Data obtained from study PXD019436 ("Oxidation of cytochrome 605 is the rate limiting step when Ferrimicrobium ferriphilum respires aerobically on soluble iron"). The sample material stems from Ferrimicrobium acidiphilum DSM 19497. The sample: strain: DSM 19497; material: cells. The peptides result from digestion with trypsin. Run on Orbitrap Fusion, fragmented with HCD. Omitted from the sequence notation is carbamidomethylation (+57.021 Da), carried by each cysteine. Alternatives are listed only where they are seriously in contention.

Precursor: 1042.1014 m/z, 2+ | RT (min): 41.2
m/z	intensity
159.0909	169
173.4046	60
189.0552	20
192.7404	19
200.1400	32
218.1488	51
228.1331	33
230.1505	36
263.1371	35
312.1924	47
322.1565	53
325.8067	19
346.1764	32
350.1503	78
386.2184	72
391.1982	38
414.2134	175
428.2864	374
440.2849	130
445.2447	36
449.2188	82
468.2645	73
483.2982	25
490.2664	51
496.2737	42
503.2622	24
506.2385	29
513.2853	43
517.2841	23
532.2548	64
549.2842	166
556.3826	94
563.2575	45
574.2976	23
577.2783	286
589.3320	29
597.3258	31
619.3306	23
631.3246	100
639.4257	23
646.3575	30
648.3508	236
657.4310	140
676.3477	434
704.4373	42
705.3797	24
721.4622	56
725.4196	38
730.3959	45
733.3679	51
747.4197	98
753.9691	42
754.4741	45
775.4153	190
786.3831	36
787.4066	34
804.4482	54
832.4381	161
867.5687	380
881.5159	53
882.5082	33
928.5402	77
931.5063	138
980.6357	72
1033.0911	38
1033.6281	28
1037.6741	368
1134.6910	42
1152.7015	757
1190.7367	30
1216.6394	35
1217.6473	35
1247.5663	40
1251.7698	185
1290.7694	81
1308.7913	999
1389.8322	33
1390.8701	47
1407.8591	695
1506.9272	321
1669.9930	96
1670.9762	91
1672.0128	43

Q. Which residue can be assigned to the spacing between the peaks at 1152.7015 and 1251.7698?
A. Between the peaks lies a gap of 99.0683, matching valine (V), for which the residue mass is 99.0684.

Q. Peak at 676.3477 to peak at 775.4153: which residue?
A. A difference of 99.0676 is observed; it matches valine (V), residue mass 99.0684.

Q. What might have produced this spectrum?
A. GGIWYVVGVN[+0.9840]GLPITKPLAK
P(correct): 0.99
Next best: none in contention

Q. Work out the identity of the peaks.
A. 159.09 imm W, 200.14 a3+, 218.15 y2+, 228.13 b3+, 230.15 int(TK), 263.14 int(YV), 312.19 int(PIT), 322.16 int(WY-CO), 350.15 int(WY), 386.22 a4+, 414.21 b4+, 428.29 y4+, 440.28 int(PITK), 449.22 int(WYV), 549.28 a5+, 556.38 y5+, 577.28 b5+, 639.43 y6-H2O+, 648.35 a6+, 657.43 y6+, 676.35 b6+, 704.44 y14++, 747.42 a7+, 753.97 y15++, 754.47 y15++ 13C, 775.42 b7+, 832.44 b8+, 867.57 y8+, 928.54 y17++, 931.51 b9+, 1033.09 parent-H2O++, 1037.67 y10+, 1134.69 y11-H2O+, 1152.70 y11+, 1216.64 b12+, 1217.65 b12+ 13C, 1251.77 y12+, 1290.77 y13-H2O+, 1308.79 y13+, 1407.86 y14+, 1506.93 y15+, 1669.99 y16+

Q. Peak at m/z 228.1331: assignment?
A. That's b3+ at m/z 228.1331, in other words the first 3 residues (GGI), charge 1+.